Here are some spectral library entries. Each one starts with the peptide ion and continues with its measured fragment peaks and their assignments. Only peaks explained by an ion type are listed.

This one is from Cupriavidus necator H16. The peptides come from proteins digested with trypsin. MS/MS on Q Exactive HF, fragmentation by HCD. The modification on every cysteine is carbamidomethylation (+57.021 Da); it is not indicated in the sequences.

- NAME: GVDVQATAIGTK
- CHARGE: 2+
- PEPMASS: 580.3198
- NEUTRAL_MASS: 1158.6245
84.045: 2 <immonium Q-NH3>
84.081: 2 <immonium K-NH3>
86.097: 11 <immonium L/I>
88.040: 2 <immonium D>
101.071: 7 <immonium Q>
129.102: 99 <a2>
130.087: 3 <y1-NH3>
147.113: 8 <y1>
157.097: 47 <b2>
187.108: 46 <int VD-CO>
200.103: 2 <int QA>
200.139: 3 <int VQ-CO>
215.103: 17 <int VD>
228.134: 8 <int VQ>
248.161: 5 <y2>
272.124: 100 <b3>
287.171: 2 <y3-H2O>
305.182: 31 <y3>
331.198: 3 <y7²⁺>
343.162: 8 <int DVQ>
343.198: 22 <a4>
371.193: 11 <b4>
372.188: 4 <int QATA>
386.221: 10 <y8-H2O²⁺>
395.227: 3 <y8²⁺>
414.199: 3 <int DVQA>
418.266: 15 <y4>
471.257: 3 <a5>
489.303: 11 <y5>
499.253: 2 <b5>
571.314: 2 <p-H2O²⁺>
590.351: 26 <y6>
643.383: 4 <y7-H2O>
661.388: 59 <y7>
771.436: 9 <y8-H2O>
772.421: 27 <y8-NH3>
789.447: 61 <y8>
888.515: 16 <y9>
985.530: 3 <y10-H2O>
986.520: 4 <y10-NH3>
1003.542: 33 <y10>
Assignment confidence: 99%

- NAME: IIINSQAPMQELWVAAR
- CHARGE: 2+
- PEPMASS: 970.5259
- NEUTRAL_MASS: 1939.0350
159.092: 5 <immonium W>
175.119: 8 <y1>
199.181: 20 <a2>
202.082: 3 <int NS>
216.098: 3 <int SQ>
227.175: 29 <b2>
228.135: 9 <int IN>
246.156: 6 <y2>
287.135: 3 <int SQA>
297.155: 3 <int QAP>
315.166: 5 <int INS>
317.193: 14 <y3>
330.141: 6 <int NSQ>
340.260: 5 <b3>
341.219: 3 <int IIN>
401.178: 9 <int NSQA>
416.262: 9 <y4>
443.225: 5 <int INSQ>
454.302: 3 <b4>
541.335: 3 <b5>
600.816: 3 <y10²⁺>
602.342: 8 <y5>
669.392: 3 <b6>
715.424: 6 <y6>
723.406: 4 <b7-NH3>
740.431: 7 <b7>
844.468: 7 <y7>
972.527: 5 <y8>
1103.569: 3 <y9>
1200.620: 100 <y10>
1271.658: 41 <y11>
1382.687: 3 <y12-NH3>
1399.716: 12 <y12>
1486.747: 15 <y13>
1583.769: 3 <y14-NH3>
1600.792: 14 <y14>
1713.875: 5 <y15>
Assignment confidence: 99%

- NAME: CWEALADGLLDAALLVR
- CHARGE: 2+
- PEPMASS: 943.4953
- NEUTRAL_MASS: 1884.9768
133.043: 6 <a1>
159.092: 6 <immonium W>
175.119: 12 <y1>
274.187: 6 <y2>
300.155: 3 <int LAD>
316.129: 4 <int WE>
319.122: 54 <a2>
347.118: 43 <b2>
387.166: 9 <int WEA>
387.271: 9 <y3>
476.160: 52 <b3>
500.355: 7 <y4>
529.186: 7 <b4-H2O>
547.197: 41 <b4>
571.393: 6 <y5>
632.286: 8 <a5>
642.429: 27 <y6>
660.281: 9 <b5>
731.319: 5 <b6>
757.457: 19 <y7>
870.541: 28 <y8>
983.623: 9 <y9>
1040.646: 53 <y10>
1155.673: 65 <y11>
1208.702: 4 <y12-H2O>
1226.711: 100 <y12>
1339.795: 41 <y13>
1410.832: 37 <y14>
1521.862: 4 <y15-H2O>
1539.875: 28 <y15>
Assignment confidence: 99%

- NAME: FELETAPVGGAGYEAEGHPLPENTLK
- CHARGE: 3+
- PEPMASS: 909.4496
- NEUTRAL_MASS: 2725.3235
197.128: 4 <int PV>
215.139: 3 <int TL>
243.134: 11 <int EL>
249.123: 15 <a2>
277.118: 41 <b2>
326.171: 6 <int LET-H2O>
344.181: 6 <int LET>
382.208: 3 <int PVGGA>
390.202: 13 <b3>
475.287: 5 <y4>
519.245: 6 <b4>
602.287: 5 <b5-H2O>
673.320: 9 <b6-H2O>
691.329: 5 <b6>
701.382: 29 <y6>
827.908: 4 <y15²⁺>
891.937: 6 <y17²⁺>
911.520: 32 <y8>
920.447: 23 <y18²⁺>
969.982: 5 <y19²⁺>
1009.503: 6 <y20-H2O²⁺>
1010.001: 8 <y20-NH3²⁺>
1018.508: 100 <y20²⁺>
1048.580: 4 <y9>
1054.027: 16 <y21²⁺>
1104.550: 12 <y22²⁺>
1160.066: 3 <y23-H2O²⁺>
1169.072: 5 <y23²⁺>
1225.615: 3 <y24²⁺>
1234.644: 5 <y11>
1305.680: 8 <y12>
1434.723: 6 <y13>
1597.787: 3 <y14>
1654.808: 7 <y15>
1839.888: 4 <y18>
Assignment confidence: 99%

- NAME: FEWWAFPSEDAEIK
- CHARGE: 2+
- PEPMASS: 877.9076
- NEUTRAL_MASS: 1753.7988
129.102: 11 <y1-H2O>
130.086: 4 <y1-NH3>
147.113: 9 <y1>
159.092: 75 <immonium W>
249.123: 15 <a2>
258.124: 7 <int WA>
260.197: 7 <y2>
277.119: 32 <b2>
316.131: 5 <int EW>
345.171: 14 <int WW-CO>
373.166: 13 <int WW>
405.192: 4 <int WAF>
429.161: 7 <int PSED>
444.204: 11 <int WWA>
460.277: 10 <y4>
463.198: 28 <b3>
500.197: 4 <int PSEDA>
573.246: 4 <int EWWA>
575.305: 5 <y5>
621.283: 4 <a4>
629.242: 17 <int PSEDAE>
649.278: 5 <b4>
692.321: 5 <a5>
720.315: 8 <b5>
791.378: 5 <y7>
870.421: 4 <y8-H2O>
888.432: 100 <y8>
1017.486: 4 <y9-H2O>
1035.500: 55 <y9>
1106.538: 54 <y10>
1292.618: 24 <y11>
1478.694: 5 <y12>
Assignment confidence: 99%